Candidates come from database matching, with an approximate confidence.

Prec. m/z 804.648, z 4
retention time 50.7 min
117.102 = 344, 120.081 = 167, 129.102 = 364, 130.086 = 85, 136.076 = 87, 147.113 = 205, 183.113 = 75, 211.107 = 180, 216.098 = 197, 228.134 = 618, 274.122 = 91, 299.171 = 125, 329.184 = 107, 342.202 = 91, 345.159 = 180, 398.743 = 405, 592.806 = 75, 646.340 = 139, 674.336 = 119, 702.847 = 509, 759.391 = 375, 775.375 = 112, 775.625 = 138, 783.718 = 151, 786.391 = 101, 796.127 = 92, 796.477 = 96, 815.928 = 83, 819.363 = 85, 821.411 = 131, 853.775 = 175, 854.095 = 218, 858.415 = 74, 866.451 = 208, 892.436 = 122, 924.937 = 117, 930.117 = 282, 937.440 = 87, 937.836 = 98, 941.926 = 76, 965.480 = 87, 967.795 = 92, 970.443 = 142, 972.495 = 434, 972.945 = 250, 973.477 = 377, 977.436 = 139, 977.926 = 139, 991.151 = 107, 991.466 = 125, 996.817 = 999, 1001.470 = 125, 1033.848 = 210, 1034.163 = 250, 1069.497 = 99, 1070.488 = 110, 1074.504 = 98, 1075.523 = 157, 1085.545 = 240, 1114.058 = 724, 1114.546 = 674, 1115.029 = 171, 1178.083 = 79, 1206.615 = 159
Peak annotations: 342.202 y6 2+; 796.477 y7; 398.743 y7 2+; 592.806 y11 2+; 674.336 y12 2+; 702.847 y13 2+; 759.391 y14 2+; 815.928 y15 2+; 866.451 y16 2+; 972.495 y18 2+; 1085.545 y20 2+; 1114.058 y21 2+; 1206.615 y23 2+; 853.775 y24 3+; 930.117 y26 3+; 996.817 y28 3+; 228.134 b2; 299.171 b3; 211.107 b2-NH3; 120.081 immonium F; 136.076 immonium Y
Putative peptide: VQAENDFGKGPEPDTIIGYSGEDLPSAPRR (confident)
Modifications: none
Formula: C139H215N39O49
Calculated monoisotopic mass: 3214.5531 Da
Bonds covered: 16 of 29
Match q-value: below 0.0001
Source protein: Neurofascin (Nfasc, Q810U3)
Species: Mus musculus
Observed mass: 3214.563 Da
Residues whose order the peaks leave open: V1-Q2, N5-D6, G8-K9, P11-E12, P13-D14, S20-D23, P25-R30

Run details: Species listed for the study: Homo sapiens and Mus musculus. The sample: strain: C57BL/6; material: cerebellum; genotype: wild type; extract: whole tissue lysate (8 M urea); method: Orbitrap Exploris 480. Proteolytic enzyme: trypsin. Frag. method: HCD.